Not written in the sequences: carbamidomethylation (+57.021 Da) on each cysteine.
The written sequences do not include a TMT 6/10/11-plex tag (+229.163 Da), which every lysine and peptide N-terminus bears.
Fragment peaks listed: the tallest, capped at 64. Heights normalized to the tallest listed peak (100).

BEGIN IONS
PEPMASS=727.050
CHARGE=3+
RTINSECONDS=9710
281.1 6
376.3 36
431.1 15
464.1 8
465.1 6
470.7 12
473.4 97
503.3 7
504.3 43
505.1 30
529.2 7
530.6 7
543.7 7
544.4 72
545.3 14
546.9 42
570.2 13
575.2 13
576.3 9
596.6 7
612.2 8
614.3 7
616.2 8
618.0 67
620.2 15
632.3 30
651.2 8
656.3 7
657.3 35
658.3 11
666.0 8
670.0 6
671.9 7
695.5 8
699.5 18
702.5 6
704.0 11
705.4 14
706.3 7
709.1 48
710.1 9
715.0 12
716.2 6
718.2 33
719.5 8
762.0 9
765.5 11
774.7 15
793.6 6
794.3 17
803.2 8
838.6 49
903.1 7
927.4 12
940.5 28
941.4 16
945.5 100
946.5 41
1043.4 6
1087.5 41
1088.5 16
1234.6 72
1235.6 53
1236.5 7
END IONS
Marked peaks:
945.5,y7
473.4,y7++
544.4,b8++
1234.6,b9
618.0,b9++
1235.6,b9 isotope
838.6,b14++
504.3,y2
546.9,y8++
1087.5,b8
946.5,y7 isotope
376.3,y1
657.3,b4
632.3,y4
940.5,b7
1088.5,b8 isotope
941.4,b7 isotope
774.7,b12++
620.2,y9++
470.7,b7++
927.4,y7-H2O
765.5,b12-H2O++
658.3,b4 isotope
762.0,y12++
719.5,y5
614.3,y4-H2O
529.2,b3
Rank 1: GLEQPGEFFPESGAQK 0.99
Modified residues: only the fixed ones; Elemental formula: C93[13C]8H153N21[15N]2O30; Calculated monoisotopic mass: 2178.1363 Da; Bond coverage: 9 of 15; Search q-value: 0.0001; Protein match: Protein transport protein Sec16B (Sec16b, Q75N33); Position in protein: 188-203; Taxon: Rattus norvegicus; Neutral mass: 2178.128 Da

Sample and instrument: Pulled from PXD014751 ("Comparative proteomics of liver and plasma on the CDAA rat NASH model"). Origin (species): Rattus norvegicus. Liver homogenised, or plasma depleted of six abundant proteins; SDS denaturation, TCEP/iodoacetamide, acetone precipitation, trypsin/LysC digest, TMT labelling, high-pH reversed-phase fractionation into 8 fractions; nanoLC C18 75 cm, Orbitrap Fusion Lumos SPS-MS3. Recorded for this sample: strain: Han Wistar (RjHan:WI); time: 12 weeks on diet; diet: CDAA and CSAA animals mixed in one TMT plex. The digesting enzyme was trypsin. Spectra were recorded on Orbitrap Fusion Lumos using CID fragmentation. Fragment m/z values are accurate only to about 0.5.